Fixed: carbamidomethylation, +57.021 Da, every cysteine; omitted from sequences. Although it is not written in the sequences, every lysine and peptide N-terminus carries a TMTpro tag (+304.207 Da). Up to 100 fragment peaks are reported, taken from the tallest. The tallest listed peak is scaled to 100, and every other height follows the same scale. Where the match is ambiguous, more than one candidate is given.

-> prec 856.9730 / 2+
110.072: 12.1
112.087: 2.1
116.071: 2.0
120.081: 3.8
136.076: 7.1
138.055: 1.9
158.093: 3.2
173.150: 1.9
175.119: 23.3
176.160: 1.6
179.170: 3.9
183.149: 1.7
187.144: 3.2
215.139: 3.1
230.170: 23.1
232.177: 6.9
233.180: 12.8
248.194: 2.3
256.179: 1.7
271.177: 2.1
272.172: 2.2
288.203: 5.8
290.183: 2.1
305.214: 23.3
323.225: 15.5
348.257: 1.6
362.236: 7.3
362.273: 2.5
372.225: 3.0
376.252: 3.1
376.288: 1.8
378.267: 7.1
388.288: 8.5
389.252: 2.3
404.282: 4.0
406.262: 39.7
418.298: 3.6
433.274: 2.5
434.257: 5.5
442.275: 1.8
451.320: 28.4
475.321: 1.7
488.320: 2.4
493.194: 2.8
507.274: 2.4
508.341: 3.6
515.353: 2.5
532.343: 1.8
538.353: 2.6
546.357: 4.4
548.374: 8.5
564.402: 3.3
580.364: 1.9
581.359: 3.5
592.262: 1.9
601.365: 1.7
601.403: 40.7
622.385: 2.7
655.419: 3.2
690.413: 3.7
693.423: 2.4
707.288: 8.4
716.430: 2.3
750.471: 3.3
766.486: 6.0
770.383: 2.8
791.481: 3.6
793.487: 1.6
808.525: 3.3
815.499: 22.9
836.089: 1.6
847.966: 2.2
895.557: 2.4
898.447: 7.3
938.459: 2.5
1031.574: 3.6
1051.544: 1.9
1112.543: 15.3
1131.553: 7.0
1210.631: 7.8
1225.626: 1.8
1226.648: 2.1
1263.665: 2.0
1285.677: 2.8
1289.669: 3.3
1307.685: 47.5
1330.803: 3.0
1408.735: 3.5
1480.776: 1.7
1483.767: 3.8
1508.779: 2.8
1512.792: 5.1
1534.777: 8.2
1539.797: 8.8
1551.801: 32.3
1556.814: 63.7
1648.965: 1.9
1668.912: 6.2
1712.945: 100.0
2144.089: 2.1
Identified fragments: 112.087 -> imm R-NH3, 136.076 -> imm Y, 158.093 -> y1-NH3, 175.119 -> y1, 271.177 -> y2-NH3, 288.203 -> y2, 305.214 -> tag ion, 372.225 -> y3-NH3, 378.267 -> a1, 389.252 -> y3, 406.262 -> b1, 488.320 -> y4, 493.194 -> int(P[+15.9949]YTD), 592.262 -> int(P[+15.9949]YTDV), 601.403 -> y5, 707.288 -> int(P[+15.9949]YTDVD), 716.430 -> y6, 815.499 -> y7, 847.966 -> prec-H2O++, 898.447 -> b5, 1031.574 -> y9, 1112.543 -> b7, 1225.626 -> b8, 1289.669 -> y11-H2O, 1307.685 -> y11, 1712.945 -> prec
Peptide call: TP[+15.9949]YTDVDIVTIR
Assignment confidence: weak, 45%
Lower-ranked matches: something else (weak, 55%)
Neutral mass: 1711.931 Da

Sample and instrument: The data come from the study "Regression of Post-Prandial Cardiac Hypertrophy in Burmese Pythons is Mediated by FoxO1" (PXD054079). Biological source: Python bivittatus. Sample details: material: heart ventricle tissue; mixed: pooled feeding timepoints (TMT multiplex). Digest: trypsin. Spectra from Q Exactive HF-X. Note that fragments of known charge are reported as if singly charged.